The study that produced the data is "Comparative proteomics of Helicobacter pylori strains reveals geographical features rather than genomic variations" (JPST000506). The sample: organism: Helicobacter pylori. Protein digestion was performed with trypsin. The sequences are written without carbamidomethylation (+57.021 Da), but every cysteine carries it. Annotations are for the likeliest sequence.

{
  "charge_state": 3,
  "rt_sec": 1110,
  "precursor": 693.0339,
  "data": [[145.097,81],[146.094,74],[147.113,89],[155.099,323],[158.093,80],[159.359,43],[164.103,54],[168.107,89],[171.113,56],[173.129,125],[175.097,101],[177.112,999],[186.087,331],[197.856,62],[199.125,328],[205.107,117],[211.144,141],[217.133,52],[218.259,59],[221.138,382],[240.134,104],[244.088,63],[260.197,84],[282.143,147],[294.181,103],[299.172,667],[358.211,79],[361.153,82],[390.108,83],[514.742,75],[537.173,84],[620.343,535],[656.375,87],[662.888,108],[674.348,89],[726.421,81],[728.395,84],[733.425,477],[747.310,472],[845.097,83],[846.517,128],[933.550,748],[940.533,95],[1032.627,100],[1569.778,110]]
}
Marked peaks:
  147.113 y1
  260.197 y2
  620.343 y5
  733.425 y6
  846.517 y7
  933.550 y8
  1032.627 y9
  186.087 b2
  299.172 b3
  656.375 b6
  358.211 y6-H2O++
  282.143 b3-NH3
  158.093 a2
  211.144 int LP
  361.153 int LSC
  390.108 int CND
  537.173 int FCND
  747.310 int PLFCND
Top candidate: NALPLFCNDVSLLSCILK [tentative, 50%]; else NALPLFCNDVSLLSCLLK [tentative, 50%]
Leucine and isoleucine cannot be told apart here.
Measured neutral mass: 2076.080 Da